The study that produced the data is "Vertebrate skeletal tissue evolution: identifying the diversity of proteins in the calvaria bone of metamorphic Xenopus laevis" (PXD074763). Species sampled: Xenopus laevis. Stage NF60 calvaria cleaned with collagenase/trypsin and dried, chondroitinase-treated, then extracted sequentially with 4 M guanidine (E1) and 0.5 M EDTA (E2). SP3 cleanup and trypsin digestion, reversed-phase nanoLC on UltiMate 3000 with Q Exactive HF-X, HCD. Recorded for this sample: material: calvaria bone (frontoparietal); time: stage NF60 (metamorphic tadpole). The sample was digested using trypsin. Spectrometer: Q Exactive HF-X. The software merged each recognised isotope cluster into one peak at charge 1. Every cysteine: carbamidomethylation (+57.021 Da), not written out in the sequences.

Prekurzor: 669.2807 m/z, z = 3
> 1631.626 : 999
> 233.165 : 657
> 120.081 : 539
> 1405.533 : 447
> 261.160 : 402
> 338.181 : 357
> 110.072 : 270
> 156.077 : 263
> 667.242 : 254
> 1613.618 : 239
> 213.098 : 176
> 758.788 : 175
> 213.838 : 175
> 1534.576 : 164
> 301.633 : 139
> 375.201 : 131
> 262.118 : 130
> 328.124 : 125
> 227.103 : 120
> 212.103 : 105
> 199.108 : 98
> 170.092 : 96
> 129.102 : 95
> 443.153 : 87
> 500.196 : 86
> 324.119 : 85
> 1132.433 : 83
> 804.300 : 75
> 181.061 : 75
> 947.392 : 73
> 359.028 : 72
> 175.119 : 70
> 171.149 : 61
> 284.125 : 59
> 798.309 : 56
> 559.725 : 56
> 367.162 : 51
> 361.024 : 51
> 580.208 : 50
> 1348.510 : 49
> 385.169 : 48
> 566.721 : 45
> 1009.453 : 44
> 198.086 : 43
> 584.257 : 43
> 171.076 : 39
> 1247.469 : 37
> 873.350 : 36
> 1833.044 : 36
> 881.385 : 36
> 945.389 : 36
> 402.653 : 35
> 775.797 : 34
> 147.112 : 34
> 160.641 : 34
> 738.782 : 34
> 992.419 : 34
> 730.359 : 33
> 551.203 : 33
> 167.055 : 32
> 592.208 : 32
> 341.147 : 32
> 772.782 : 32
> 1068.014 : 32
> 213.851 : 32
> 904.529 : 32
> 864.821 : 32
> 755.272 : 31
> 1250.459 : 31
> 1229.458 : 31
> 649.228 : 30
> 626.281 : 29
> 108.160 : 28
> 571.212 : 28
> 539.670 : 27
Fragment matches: 110.07 imm H, 120.08 imm F, 156.08 y1, 199.11 int(PE-CO), 212.10 int(NP), 213.10 y2, 227.10 int(PE), 233.17 a2, 261.16 b2, 262.12 int(FN), 284.13 int(PEG), 328.12 y3, 341.15 int(NPE), 375.20 b3, 385.17 int(PEGT), 402.65 y7^2, 443.15 y4, 500.20 int(PEGTD), 566.72 y10^2, 580.21 y5, 649.23 y6-H2O, 667.24 y6, 758.79 y14-H2O^2, 804.30 y7, 864.82 y16-NH3^2, 1132.43 y10, 1229.46 y11-H2O, 1247.47 y11, 1348.51 y12, 1405.53 y13, 1534.58 y14, 1613.62 y15-H2O, 1631.63 y15
Likeliest peptide: IFNPEGTDAEQHSHDDGH
Chance of being right: 99%
Modified residues: none; Error: +0.2 ppm; Bonds covered: 14 of 17; Peptide ends: one end was not made by the enzyme; Order not shown by the fragments: I1-F2, A9-Q11